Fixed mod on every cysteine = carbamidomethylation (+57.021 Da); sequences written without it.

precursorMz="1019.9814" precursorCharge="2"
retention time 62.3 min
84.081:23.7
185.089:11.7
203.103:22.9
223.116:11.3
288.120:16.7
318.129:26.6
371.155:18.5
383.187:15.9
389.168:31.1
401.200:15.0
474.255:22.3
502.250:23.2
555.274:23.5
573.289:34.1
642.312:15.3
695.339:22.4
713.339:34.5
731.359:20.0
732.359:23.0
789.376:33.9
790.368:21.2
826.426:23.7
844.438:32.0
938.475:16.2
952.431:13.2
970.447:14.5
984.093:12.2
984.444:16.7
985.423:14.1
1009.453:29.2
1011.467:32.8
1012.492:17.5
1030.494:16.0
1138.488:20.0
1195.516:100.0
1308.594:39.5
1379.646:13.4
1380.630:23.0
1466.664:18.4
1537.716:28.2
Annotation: y7 at 732.359 | y8 at 789.376 | y9 at 952.431 | y10 at 1009.453 | y11 at 1138.488 | y12 at 1195.516 | y13 at 1308.594 | y14 at 1379.646 | y15 at 1466.664 | y16 at 1537.716 | b2 at 203.103 | b3 at 318.129 | b4 at 389.168 | b5 at 502.250 | b6 at 573.289 | b8 at 731.359 | b9 at 844.438 | b11 at 1030.494 | b2-H2O at 185.089 | b4-H2O at 371.155 | b6-H2O at 555.274 | b7-H2O at 642.312 | b8-H2O at 713.339 | b9-H2O at 826.426 | b11-H2O at 1012.492 | a5 at 474.255 | parent-NH3^2 at 1011.467 | int. TDA at 288.120 | int. TDAL at 401.200 | imm K-NH3 at 84.081
Putative peptide: TTDALASAIGEGYGEDGGNIK
Chance of being right: 0.99
Not ruled out: none in contention
Modified residues: none
Explained intensity: 82%
Bonds covered: 13 of 20
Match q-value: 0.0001
Protein: ABC transporter substrate-binding protein (HFX_1687, I3R583)
Taxon: Haloferax mediterranei
Neutral mass: 2037.948 Da
Residues whose order the peaks leave open: E15-K21

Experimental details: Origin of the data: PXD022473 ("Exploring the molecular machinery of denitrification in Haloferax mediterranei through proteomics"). Sample source (organism): Haloferax mediterranei ATCC 33500. Recorded for this sample: strain: R-4 (ATCC 33500); material: membrane fraction (detergent micelles); genotype: wild type; treatment: anaerobic with 50 mM nitrate (denitrifying); time: 6 days anaerobic incubation; medium: 20% salt water with 0.5% yeast extract; extract: Triton X-100 solubilised membrane proteins; method: reversed-phase peptide LC, positive ESI QTOF, Auto MS/MS. Proteolytic enzyme: trypsin. The fragmentation method was CID.